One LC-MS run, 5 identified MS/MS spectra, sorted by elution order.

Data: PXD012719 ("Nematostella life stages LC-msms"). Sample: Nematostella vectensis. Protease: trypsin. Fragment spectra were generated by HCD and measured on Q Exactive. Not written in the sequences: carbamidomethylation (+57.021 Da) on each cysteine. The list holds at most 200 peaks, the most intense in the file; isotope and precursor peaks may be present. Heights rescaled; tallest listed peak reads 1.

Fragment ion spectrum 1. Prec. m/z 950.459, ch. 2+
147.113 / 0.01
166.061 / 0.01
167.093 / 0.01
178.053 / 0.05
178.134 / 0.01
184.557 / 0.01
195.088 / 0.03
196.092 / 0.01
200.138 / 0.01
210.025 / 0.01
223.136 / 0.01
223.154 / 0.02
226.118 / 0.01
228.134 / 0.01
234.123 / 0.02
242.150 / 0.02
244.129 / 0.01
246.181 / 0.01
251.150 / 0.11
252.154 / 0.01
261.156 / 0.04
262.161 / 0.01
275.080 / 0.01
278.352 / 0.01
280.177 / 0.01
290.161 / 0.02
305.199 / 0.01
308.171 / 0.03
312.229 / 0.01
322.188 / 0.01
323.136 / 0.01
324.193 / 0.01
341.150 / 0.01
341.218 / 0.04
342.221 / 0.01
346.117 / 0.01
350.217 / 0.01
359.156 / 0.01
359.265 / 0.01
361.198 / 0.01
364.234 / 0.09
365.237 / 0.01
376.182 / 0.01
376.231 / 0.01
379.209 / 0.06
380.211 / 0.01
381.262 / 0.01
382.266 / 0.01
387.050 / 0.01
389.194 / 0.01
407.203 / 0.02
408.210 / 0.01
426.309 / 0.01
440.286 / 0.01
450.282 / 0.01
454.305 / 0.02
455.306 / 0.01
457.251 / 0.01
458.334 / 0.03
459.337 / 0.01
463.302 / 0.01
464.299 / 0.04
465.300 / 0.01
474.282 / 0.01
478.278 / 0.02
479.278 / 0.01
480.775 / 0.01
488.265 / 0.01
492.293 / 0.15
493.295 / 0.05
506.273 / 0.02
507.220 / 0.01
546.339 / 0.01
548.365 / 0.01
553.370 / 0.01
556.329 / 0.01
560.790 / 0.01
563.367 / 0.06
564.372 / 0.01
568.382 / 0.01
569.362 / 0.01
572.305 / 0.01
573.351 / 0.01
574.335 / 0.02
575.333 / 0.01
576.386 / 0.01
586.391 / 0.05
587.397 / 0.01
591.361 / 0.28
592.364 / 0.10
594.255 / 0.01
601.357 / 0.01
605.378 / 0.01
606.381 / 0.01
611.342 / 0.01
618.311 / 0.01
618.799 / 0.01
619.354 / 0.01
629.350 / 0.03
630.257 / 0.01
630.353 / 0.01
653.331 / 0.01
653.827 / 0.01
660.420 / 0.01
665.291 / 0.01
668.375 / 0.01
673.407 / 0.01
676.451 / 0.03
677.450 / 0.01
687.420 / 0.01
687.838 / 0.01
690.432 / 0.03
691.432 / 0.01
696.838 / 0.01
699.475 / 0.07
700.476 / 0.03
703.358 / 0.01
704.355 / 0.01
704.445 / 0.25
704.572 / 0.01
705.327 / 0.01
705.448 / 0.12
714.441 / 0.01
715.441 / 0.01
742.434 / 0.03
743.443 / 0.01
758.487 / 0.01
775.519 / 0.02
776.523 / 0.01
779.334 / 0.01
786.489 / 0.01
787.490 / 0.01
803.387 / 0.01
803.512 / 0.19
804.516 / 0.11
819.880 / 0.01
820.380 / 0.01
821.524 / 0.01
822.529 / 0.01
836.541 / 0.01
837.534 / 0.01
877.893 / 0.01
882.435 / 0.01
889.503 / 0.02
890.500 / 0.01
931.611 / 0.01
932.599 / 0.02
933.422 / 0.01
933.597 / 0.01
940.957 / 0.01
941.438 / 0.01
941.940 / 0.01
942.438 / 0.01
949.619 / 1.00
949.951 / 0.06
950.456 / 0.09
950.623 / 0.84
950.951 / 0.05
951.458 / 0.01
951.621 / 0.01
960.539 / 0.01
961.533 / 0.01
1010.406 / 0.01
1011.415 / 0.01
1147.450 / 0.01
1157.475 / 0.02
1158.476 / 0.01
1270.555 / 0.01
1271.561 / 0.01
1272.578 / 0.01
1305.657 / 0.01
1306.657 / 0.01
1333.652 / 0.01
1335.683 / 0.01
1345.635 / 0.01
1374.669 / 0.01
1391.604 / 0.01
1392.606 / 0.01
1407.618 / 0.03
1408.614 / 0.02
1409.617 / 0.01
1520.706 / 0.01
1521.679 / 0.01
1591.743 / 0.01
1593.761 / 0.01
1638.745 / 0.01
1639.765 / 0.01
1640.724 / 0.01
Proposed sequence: HGIAIHIFACNASMDNK with an M+1 precursor
Conf.: 99%
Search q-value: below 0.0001
Annotation: y1+ = 147.113 | a2+ = 167.093 | b2+ = 195.088 | b2+ isotope = 196.092 | int(GIA) = 242.150 | y2-NH3+ = 244.129 | y2+ = 261.156 | y2+ isotope = 262.161 | a3+ = 280.177 | b3-H2O+ = 290.161 | b3+ = 308.171 | int(AIH) = 322.188 | int(ACN) = 346.117 | y3-NH3+ = 359.156 | b4-H2O+ = 361.198 | int(IHI) = 364.234 | int(IHI) isotope = 365.237 | y3+ = 376.182 | b4+ = 379.209 | b4+ isotope = 380.211 | a5+ = 464.299 | a5+ isotope = 465.300 | b5-H2O+ = 474.282 | b9++ = 480.775 | b5+ = 492.293 | b5+ isotope = 493.295 | y4+ = 507.220 | b10++ = 560.790 | y5+ = 594.255 | a6+ = 601.357 | b6-H2O+ = 611.342 | b6+ = 629.350 | b6+ isotope = 630.353 | b12++ = 653.331 | b12++ isotope = 653.827 | y6+ = 665.291 | b13-H2O++ = 687.838 | b13++ = 696.838 | a7+ = 714.441 | a7+ isotope = 715.441 | b7+ = 742.434 | b7+ isotope = 743.443 | y7+ = 779.334 | b15++ = 819.880 | b15++ isotope = 820.380 | b8+ = 889.503 | b8+ isotope = 890.500 | prec-H2O++ = 940.957 | prec-NH3++ = 941.438 | prec-NH3++ isotope = 941.940 | prec-NH3++ 2nd isotope = 942.438 | prec++ = 949.951 | prec++ isotope = 950.456 | prec++ 2nd isotope = 950.951 | prec++ 3rd isotope = 951.458 | b9+ = 960.539 | y9+ = 1010.406 | y9+ isotope = 1011.415 | y10+ = 1157.475 | y10+ isotope = 1158.476 | y11+ = 1270.555 | y11+ isotope = 1271.561 | b12+ = 1305.657 | b12+ isotope = 1306.657 | b13-H2O+ = 1374.669 | y12+ = 1407.618 | y12+ isotope = 1408.614 | y12+ 2nd isotope = 1409.617 | y13+ = 1520.706 | y14+ = 1591.743 | b15+ = 1638.745

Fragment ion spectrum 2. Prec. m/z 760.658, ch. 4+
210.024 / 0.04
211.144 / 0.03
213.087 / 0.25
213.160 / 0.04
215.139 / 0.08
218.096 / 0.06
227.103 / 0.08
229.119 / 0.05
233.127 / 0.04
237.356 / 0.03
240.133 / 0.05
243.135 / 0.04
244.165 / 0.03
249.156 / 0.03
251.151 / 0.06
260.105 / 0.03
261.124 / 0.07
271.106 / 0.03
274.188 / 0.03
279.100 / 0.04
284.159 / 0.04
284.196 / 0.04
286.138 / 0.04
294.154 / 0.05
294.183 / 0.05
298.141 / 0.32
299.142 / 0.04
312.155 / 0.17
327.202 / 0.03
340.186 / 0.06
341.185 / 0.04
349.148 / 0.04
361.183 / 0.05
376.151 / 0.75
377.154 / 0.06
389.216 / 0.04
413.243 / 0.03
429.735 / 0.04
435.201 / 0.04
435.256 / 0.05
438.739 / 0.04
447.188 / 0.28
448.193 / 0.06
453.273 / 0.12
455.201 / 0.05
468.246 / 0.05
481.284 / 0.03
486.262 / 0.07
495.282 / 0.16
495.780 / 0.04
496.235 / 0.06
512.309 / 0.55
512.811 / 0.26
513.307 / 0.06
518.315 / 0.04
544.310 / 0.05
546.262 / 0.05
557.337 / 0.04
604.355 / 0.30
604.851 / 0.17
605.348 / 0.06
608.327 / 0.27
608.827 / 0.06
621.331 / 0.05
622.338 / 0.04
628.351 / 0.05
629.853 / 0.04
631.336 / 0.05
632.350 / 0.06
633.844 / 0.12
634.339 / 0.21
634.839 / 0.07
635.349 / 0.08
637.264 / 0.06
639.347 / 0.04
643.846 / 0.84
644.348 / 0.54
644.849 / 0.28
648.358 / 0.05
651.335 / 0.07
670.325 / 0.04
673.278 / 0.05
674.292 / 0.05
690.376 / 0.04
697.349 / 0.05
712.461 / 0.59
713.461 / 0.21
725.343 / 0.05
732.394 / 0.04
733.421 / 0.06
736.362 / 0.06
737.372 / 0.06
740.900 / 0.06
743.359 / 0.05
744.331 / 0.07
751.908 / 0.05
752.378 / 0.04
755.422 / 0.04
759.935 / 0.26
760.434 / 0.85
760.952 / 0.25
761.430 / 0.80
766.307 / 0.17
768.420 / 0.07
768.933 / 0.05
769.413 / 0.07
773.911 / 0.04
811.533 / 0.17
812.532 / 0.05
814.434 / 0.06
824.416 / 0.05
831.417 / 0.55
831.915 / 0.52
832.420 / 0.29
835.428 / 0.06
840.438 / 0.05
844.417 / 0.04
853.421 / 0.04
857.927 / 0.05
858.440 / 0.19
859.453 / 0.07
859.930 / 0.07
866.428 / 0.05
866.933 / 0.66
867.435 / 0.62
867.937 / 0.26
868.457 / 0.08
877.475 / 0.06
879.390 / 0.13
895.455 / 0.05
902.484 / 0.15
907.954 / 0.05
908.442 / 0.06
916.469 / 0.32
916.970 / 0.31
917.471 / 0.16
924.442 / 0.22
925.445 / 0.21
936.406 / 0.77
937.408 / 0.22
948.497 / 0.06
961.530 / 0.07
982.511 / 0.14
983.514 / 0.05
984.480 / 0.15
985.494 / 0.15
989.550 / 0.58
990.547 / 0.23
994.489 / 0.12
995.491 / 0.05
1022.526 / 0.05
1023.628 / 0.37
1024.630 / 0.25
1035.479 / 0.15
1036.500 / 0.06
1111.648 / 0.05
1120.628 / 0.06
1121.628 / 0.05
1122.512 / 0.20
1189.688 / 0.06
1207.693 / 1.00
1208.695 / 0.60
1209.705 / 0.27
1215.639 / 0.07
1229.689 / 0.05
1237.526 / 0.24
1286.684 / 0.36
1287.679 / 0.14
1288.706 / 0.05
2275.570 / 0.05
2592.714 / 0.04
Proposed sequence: LHREPVGSLPEAPYDAVPSPDVPIEILK with an M+1 precursor
Conf.: 90%
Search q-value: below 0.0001
Annotation: int(LP) = 211.144 | int(PD) = 213.087 | int(IE-CO) = 215.139 | int(EP) = 227.103 | int(PY-CO) = 233.127 | int(IE) = 243.135 | b2+ = 251.151 | int(PY) = 261.124 | int(YD) = 279.100 | int(VPS) = 284.159 | int(DAV) = 286.138 | int(PEA) = 298.141 | int(PEA) isotope = 299.142 | int(PDV) = 312.155 | int(LPE) = 340.186 | int(PVGS) = 341.185 | int(PYD) = 376.151 | int(PYD) isotope = 377.154 | b8-H2O++ = 429.735 | b8++ = 438.739 | int(APYD) = 447.188 | int(APYD) isotope = 448.193 | int(PIEI) = 453.273 | b9++ = 495.282 | b9++ isotope = 495.780 | y9++ = 512.309 | y9++ isotope = 512.811 | y9++ 2nd isotope = 513.307 | y11++ = 604.355 | b11++ = 608.327 | b11++ isotope = 608.827 | b12++ = 643.846 | b12++ isotope = 644.348 | b12++ 2nd isotope = 644.849 | int(PDVPIE) = 651.335 | int(PEAPYD) = 673.278 | y6+ = 712.461 | y6+ isotope = 713.461 | b21+++ = 743.359 | b14++ = 773.911 | y7+ = 811.533 | y7+ isotope = 812.532 | b15++ = 831.417 | b15++ isotope = 831.915 | b15++ 2nd isotope = 832.420 | b16-H2O++ = 857.927 | b16++ = 866.933 | b16++ isotope = 867.435 | b16++ 2nd isotope = 867.937 | y16-NH3++ = 868.457 | b17-NH3++ = 907.954 | b17++ = 916.469 | b17++ isotope = 916.970 | b17++ 2nd isotope = 917.471 | b9+ = 989.550 | b9+ isotope = 990.547 | y11-H2O+ = 1189.688 | y11+ = 1207.693 | y11+ isotope = 1208.695 | y11+ 2nd isotope = 1209.705 | b11+ = 1215.639 | b12+ = 1286.684 | b12+ isotope = 1287.679

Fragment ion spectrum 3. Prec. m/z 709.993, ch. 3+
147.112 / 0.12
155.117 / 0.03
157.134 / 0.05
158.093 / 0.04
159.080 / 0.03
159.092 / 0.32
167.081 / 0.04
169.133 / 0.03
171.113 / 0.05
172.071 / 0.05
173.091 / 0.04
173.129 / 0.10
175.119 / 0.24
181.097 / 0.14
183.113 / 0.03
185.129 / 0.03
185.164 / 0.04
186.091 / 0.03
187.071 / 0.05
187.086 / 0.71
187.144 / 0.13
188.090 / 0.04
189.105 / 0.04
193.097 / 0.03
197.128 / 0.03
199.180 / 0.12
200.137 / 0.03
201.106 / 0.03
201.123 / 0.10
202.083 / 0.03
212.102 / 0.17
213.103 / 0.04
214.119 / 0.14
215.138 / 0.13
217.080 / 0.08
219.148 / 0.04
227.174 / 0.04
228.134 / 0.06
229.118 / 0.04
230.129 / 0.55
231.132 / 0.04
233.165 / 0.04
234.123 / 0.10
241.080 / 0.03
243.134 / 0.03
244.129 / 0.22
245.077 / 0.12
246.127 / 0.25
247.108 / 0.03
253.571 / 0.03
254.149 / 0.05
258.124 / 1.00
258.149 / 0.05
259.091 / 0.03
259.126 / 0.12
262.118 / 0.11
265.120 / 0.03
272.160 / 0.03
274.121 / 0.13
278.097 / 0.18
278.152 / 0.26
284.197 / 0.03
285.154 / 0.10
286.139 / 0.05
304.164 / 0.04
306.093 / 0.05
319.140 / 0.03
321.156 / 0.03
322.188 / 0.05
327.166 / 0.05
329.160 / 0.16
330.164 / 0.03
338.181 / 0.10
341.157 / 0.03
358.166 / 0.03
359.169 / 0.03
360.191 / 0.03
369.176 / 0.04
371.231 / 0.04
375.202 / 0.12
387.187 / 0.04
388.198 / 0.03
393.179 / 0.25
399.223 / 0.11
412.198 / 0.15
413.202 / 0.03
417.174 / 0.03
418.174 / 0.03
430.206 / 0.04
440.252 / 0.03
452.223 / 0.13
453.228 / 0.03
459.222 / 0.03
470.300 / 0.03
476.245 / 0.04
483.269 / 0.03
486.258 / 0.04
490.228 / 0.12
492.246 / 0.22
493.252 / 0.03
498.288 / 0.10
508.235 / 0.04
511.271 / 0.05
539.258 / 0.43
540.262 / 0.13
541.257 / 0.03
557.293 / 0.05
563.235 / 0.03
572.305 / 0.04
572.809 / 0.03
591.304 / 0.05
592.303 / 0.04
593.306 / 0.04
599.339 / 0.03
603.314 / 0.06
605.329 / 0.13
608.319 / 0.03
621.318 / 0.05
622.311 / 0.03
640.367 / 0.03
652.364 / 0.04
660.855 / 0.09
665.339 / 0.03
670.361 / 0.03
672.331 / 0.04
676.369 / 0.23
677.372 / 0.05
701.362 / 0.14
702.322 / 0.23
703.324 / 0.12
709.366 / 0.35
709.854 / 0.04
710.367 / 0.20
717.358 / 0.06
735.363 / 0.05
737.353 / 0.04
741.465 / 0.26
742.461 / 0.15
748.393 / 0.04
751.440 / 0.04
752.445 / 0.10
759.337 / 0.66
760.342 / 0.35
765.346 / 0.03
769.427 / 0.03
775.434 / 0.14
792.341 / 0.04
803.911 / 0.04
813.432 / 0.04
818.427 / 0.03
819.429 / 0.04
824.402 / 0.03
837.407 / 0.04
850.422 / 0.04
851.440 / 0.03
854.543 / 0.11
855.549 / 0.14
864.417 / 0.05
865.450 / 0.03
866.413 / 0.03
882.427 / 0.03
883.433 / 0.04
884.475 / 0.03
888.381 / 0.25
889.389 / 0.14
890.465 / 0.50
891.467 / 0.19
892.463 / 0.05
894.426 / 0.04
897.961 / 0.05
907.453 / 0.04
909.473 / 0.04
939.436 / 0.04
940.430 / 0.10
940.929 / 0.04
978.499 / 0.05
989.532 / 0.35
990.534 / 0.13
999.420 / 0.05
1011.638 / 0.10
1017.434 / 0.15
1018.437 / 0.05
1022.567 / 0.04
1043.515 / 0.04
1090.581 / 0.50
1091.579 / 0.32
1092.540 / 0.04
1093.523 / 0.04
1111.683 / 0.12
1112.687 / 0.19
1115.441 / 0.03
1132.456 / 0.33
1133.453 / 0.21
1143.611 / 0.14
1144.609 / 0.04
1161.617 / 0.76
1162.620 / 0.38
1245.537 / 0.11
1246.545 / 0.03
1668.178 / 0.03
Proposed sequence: SGVYTINFLDEEGYSNYR with an M+1 precursor
Conf.: 99%
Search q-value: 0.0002
Annotation: y1-NH3+ = 158.093 | y1+ = 175.119 | b3+ = 244.129 | y2-NH3+ = 321.156 | y2+ = 338.181 | int(INF) = 375.202 | y3+ = 452.223 | y3+ isotope = 453.228 | b5-H2O+ = 490.228 | int(YTIN) = 492.246 | int(YTIN) isotope = 493.252 | b5+ = 508.235 | y4+ = 539.258 | y4+ isotope = 540.262 | b6-H2O+ = 603.314 | b6+ = 621.318 | y5+ = 702.322 | y5+ isotope = 703.324 | b7-H2O+ = 717.358 | b7+ = 735.363 | y6+ = 759.337 | y6+ isotope = 760.342 | b8-H2O+ = 864.417 | b8+ = 882.427 | b8+ isotope = 883.433 | y7+ = 888.381 | y7+ isotope = 889.389 | b9-NH3+ = 978.499 | y8-H2O+ = 999.420 | y8+ = 1017.434 | y8+ isotope = 1018.437 | b10-H2O+ = 1092.540 | b10-NH3+ = 1093.523 | y9-NH3+ = 1115.441 | y9+ = 1132.456 | y9+ isotope = 1133.453 | y10+ = 1245.537 | y10+ isotope = 1246.545

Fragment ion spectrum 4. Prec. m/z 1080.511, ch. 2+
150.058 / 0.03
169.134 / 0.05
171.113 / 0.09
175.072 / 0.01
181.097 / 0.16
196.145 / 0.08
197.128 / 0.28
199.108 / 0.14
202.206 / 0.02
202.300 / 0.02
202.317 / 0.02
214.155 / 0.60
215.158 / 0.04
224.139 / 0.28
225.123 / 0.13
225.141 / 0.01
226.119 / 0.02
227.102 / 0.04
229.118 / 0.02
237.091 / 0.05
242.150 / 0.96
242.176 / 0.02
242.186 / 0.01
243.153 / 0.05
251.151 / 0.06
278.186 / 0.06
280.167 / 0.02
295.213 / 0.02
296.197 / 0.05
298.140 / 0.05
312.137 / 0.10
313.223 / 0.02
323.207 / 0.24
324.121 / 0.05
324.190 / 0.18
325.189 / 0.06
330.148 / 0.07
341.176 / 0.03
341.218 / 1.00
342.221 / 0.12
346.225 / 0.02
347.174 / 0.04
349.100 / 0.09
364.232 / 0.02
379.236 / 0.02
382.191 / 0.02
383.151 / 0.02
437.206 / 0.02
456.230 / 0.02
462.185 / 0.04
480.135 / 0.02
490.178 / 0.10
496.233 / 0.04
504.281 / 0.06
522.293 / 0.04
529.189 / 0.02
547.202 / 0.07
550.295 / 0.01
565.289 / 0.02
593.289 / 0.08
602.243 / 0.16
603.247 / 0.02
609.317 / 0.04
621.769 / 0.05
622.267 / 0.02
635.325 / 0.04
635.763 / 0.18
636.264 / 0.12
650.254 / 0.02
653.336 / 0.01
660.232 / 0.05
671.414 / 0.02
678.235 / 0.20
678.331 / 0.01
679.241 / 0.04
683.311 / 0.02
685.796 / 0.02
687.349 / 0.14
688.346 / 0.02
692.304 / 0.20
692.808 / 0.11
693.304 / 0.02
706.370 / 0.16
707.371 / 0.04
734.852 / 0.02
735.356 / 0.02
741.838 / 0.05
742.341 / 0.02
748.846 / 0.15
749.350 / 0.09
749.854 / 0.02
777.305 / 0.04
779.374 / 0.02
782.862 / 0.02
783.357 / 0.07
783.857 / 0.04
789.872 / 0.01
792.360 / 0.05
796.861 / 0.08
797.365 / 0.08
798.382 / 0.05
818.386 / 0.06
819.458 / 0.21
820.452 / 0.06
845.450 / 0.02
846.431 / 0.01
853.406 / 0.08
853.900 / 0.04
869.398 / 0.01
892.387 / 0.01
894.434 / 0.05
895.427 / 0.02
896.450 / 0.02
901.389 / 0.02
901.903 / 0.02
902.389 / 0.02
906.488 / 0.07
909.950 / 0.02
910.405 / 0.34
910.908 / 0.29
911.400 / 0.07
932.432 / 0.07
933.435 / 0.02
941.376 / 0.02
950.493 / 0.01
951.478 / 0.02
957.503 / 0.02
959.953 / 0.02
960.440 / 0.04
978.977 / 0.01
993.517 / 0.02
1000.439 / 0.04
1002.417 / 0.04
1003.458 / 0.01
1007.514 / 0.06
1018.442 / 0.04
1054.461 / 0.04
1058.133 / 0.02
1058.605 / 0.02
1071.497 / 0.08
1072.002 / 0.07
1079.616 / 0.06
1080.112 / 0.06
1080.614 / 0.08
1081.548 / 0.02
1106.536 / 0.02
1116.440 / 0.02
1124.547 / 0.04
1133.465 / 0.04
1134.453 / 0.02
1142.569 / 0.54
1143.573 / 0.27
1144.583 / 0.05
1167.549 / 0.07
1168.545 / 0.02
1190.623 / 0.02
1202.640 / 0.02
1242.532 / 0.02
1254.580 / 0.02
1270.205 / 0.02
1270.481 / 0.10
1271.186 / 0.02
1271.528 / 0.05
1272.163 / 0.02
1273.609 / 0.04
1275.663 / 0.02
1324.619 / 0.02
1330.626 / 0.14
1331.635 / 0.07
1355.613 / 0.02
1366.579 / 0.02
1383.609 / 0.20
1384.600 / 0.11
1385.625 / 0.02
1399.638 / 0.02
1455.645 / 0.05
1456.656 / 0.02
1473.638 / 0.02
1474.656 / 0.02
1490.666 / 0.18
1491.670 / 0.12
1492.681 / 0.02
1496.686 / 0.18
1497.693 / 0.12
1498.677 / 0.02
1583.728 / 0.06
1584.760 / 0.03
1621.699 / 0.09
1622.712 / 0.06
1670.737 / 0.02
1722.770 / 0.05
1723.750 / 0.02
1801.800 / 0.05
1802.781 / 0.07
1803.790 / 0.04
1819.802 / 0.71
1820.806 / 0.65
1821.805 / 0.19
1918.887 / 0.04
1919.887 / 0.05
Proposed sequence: QLVPTMCGMPLNMHLISSM
Conf.: 99%
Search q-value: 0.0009
Annotation: y1+ = 150.058 | int(VP-CO) = 169.134 | int(PT-CO) = 171.113 | int(SS) = 175.072 | int(PT-H2O) = 181.097 | int(VP) = 197.128 | int(PT) = 199.108 | a2+ = 214.155 | a2+ isotope = 215.158 | b2-H2O+ = 224.139 | b2-NH3+ = 225.123 | b2-H2O+ isotope = 225.141 | y2+ = 237.091 | b2+ = 242.150 | b2+ isotope = 243.153 | int(HL) = 251.151 | int(PTM-H2O) = 312.137 | a3+ = 313.223 | b3-H2O+ = 323.207 | y3+ = 324.121 | b3-NH3+ = 324.190 | int(PLN) = 325.189 | int(PTM) = 330.148 | b3+ = 341.218 | b3+ isotope = 342.221 | int(MCG) = 349.100 | int(HLI) = 364.232 | int(MHL) = 382.191 | int(NMH) = 383.151 | y4+ = 437.206 | int(MPLN) = 456.230 | int(PTMC) = 490.178 | int(LNMH) = 496.233 | b5-NH3+ = 522.293 | int(PTMCG) = 547.202 | y5+ = 550.295 | int(PLNMH) = 593.289 | b6-NH3+ = 653.336 | int(PTMCGM) = 678.235 | int(PTMCGM) isotope = 679.241 | y6+ = 687.349 | y6+ isotope = 688.346 | int(PLNMHL) = 706.370 | int(PLNMHL) isotope = 707.371 | b14-H2O++ = 796.861 | b14-H2O++ isotope = 797.365 | y7+ = 818.386 | b15-H2O++ = 853.406 | b15-H2O++ isotope = 853.900 | b8-H2O+ = 869.398 | b16-H2O++ = 909.950 | y16++ = 910.405 | y16++ isotope = 910.908 | y8+ = 932.432 | y8+ isotope = 933.435 | b9-H2O+ = 1000.439 | b9+ = 1018.442 | prec-H2O++ = 1071.497 | prec-H2O++ isotope = 1072.002 | y10-H2O+ = 1124.547 | y10+ = 1142.569 | y10+ isotope = 1143.573 | y10+ 2nd isotope = 1144.583 | y11+ = 1273.609 | b12-H2O+ = 1324.619 | y12+ = 1330.626 | y12+ isotope = 1331.635 | y13-NH3+ = 1473.638 | y13+ = 1490.666 | y13+ isotope = 1491.670 | y13+ 2nd isotope = 1492.681 | y14+ = 1621.699 | y14+ isotope = 1622.712 | y16-H2O+ = 1801.800 | y16-NH3+ = 1802.781 | y16-NH3+ isotope = 1803.790 | y16+ = 1819.802 | y16+ isotope = 1820.806 | y16+ 2nd isotope = 1821.805 | y17+ = 1918.887 | y17+ isotope = 1919.887

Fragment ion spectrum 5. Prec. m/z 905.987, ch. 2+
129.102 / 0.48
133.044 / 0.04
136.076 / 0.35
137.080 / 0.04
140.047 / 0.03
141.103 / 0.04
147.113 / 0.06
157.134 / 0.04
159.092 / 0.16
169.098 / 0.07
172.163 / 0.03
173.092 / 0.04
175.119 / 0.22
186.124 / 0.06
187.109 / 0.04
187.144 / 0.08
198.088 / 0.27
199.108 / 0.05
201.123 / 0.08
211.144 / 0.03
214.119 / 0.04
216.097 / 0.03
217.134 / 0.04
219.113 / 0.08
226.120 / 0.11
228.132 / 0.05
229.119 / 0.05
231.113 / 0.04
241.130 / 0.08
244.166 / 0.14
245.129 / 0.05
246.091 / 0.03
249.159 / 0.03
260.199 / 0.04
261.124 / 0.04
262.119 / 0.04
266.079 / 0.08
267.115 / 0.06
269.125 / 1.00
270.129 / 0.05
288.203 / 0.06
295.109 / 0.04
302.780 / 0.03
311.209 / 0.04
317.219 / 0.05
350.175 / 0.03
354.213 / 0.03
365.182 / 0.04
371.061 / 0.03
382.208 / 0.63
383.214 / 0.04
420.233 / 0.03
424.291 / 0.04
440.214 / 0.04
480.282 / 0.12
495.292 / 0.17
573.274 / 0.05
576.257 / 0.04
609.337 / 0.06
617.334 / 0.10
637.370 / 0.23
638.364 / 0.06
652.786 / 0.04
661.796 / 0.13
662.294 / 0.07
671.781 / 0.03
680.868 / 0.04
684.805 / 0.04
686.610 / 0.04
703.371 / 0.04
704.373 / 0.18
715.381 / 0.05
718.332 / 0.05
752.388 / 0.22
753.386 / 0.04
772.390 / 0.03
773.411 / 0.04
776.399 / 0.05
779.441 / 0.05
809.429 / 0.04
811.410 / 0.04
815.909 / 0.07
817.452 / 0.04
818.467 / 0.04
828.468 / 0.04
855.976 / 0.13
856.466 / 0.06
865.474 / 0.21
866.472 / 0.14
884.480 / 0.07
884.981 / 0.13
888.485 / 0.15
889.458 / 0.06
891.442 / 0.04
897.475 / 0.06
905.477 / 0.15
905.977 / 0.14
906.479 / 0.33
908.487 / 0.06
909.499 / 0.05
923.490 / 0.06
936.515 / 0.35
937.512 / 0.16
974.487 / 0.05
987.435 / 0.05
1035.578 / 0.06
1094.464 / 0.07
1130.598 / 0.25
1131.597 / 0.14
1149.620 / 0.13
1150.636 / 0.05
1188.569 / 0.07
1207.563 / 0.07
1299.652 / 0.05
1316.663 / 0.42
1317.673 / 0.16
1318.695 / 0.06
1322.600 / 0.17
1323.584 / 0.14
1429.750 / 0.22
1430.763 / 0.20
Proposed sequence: [Carbamyl]-GPALLWNQALSHYGKI
Conf.: 90%
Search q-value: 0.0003
Annotation: imm. Y = 136.076 | imm. Y isotope = 137.080 | int(PA-CO) = 141.103 | imm. W = 159.092 | int(PA) = 169.098 | int(GK) = 186.124 | b2+ = 198.088 | int(LS) = 201.123 | a3+ = 241.130 | y2+ = 260.199 | b3+ = 269.125 | b3+ isotope = 270.129 | y3+ = 317.219 | a4+ = 354.213 | b4+ = 382.208 | b4+ isotope = 383.214 | y4+ = 480.282 | b5+ = 495.292 | y5+ = 617.334 | y6+ = 704.373 | y12++ = 715.381 | b14++ = 776.399 | y7+ = 817.452 | y15++ = 855.976 | y8+ = 888.485 | prec-NH3++ = 897.475 | b8+ = 923.490 | y10+ = 1130.598 | y10+ isotope = 1131.597 | y11-NH3+ = 1299.652 | y11+ = 1316.663 | y11+ isotope = 1317.673 | y12+ = 1429.750 | y12+ isotope = 1430.763